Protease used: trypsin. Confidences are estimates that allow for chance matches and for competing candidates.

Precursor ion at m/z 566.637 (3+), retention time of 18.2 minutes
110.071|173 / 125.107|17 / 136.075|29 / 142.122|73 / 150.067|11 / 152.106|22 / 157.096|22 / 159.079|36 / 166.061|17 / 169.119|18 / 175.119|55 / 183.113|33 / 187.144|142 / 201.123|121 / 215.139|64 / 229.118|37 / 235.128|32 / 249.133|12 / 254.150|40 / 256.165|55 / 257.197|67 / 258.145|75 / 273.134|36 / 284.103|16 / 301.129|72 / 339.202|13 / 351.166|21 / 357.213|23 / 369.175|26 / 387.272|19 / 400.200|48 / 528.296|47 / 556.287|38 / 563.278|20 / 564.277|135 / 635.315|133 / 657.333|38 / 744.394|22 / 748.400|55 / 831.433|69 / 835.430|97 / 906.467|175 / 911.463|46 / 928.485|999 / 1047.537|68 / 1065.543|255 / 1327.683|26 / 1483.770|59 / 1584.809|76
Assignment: ITGVVYHPSNNELVR
Confidence: 0.99
Mods: none
Molecular formula: C75H120N22O23
Calculated mass: 1696.8897 Da
Intensity explained: 65%
Backbone bonds with an ion: 9 of 14
Precursor neutral mass: 1696.889 Da
Residues the ladder does not order: G3-V4, V5-Y6, N10-E12, L13-V14
Marked peaks: immonium H (110.071) | immonium Y (136.075) | internal-GV (157.096) | y1 (175.119) | a2 (187.144) | b2 (215.139) | b3-H2O (254.150) | internal-GVV (256.165) | internal-TGV (258.145) | internal-YH-CO (273.134) | internal-YH (301.129) | internal-TGVV (357.213) | y3 (387.272) | internal-VYH (400.200) | y6 (744.394) | y7 (831.433) | y8-NH3 (911.463) | y8 (928.485) | y9-H2O (1047.537) | y9 (1065.543) | y11 (1327.683) | y13 (1483.770) | y14 (1584.809)